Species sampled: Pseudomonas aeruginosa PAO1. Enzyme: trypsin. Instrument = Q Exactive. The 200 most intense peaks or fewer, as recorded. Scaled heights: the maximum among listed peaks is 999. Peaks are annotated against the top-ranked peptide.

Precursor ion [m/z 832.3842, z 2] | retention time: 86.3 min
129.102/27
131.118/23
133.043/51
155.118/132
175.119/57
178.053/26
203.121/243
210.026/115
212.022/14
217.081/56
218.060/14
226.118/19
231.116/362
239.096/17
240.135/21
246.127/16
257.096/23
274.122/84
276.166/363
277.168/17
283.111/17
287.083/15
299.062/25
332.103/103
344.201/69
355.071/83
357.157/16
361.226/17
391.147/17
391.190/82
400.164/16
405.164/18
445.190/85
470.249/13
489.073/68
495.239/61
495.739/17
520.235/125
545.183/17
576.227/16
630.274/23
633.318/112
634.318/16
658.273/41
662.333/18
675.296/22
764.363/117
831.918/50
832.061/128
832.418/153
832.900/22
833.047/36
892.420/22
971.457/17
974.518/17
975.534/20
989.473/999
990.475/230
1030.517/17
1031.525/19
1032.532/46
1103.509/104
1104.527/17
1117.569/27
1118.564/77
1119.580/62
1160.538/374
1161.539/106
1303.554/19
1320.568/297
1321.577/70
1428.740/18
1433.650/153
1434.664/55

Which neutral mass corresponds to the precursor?
1662.754 Da, found by subtracting 1.00728 from the m/z and multiplying the difference by 2.

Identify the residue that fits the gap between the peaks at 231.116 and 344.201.
Gap 113.085: leucine or isoleucine (L/I), residue mass 113.084.

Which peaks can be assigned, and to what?
y1 175.119; y2 276.166; y3 391.190; y4 520.235; y5 633.318; y6 764.363; y7 892.420; y8 989.473; y8^2+ 495.239; y9 1103.509; y10 1160.538; y11 1320.568; y12 1433.650; b2 231.116; b3 344.201; b6 675.296; y8-H2O 971.457; y11-NH3 1303.554; b6-NH3 658.273; a2 203.121; DT internal 217.081; C[Carbamidomethyl]G internal 218.060; PQ internal 226.118; LC[Carbamidomethyl]-CO internal 246.127; LC[Carbamidomethyl] internal 274.122; C[Carbamidomethyl]GN internal 332.103; PQM internal 357.157; MLC[Carbamidomethyl] internal 405.164; imm. C(cam) 133.043; y2 isotope 277.168; y8^2+ isotope 495.739; y5 isotope 634.318; y8 isotope 990.475; y10 isotope 1161.539; y11 isotope 1321.577; y12 isotope 1434.664

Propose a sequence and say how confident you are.
VMLC[Carbamidomethyl]GNPQMIEDTR, probability 99%